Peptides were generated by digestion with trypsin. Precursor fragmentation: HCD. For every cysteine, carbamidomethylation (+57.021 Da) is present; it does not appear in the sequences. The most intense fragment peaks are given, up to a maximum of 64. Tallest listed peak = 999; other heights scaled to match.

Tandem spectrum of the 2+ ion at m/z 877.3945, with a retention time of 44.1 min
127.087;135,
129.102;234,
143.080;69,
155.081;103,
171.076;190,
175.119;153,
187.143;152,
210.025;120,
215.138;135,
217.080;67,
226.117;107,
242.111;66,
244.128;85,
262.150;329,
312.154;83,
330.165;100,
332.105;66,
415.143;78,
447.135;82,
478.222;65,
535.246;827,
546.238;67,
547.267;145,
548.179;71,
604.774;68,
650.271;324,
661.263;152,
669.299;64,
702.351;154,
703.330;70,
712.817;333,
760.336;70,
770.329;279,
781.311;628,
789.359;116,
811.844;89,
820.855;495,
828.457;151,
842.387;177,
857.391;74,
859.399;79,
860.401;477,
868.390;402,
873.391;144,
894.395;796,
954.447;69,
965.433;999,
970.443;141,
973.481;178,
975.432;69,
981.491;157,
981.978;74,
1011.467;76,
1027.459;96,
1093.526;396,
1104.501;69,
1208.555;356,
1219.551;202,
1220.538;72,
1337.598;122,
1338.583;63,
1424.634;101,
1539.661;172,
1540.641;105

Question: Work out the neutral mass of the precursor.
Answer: In daltons, 1752.774, from (m/z − 1.00728) × 2.

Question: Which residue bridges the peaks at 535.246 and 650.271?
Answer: Observed 115.025, residue mass 115.027, matched to asparagine (N) with deamidation.

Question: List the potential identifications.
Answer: ITDSEDKALMN(+0.98)GSESR
Match probability: 0.99

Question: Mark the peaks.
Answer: y9 (965.433), y5 (535.246), y8 (894.395), y7 (781.311), y15^2+ (820.855), b8 (860.401), p-H2O^2+ (868.390), y10 (1093.526), y11 (1208.555), y13^2+ (712.817), y2 (262.150), y6 (650.271), y14^2+ (770.329), b11 (1219.551), b9 (973.481), b8-H2O (842.387), y14 (1539.661), y1 (175.119), b6 (661.263), a2 (187.143), y10^2+ (547.267), b2 (215.138), y12 (1337.598), b7 (789.359), y13 (1424.634), b3 (330.165), y15-H2O^2+ (811.844), internal DK (244.128), b3-H2O (312.154), internal DSED (447.135), b5 (546.238), internal TD (217.080), y4 (478.222), y12^2+ (669.299)

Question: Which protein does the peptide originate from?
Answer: Basigin (BSG, P35613), residues 258 to 273.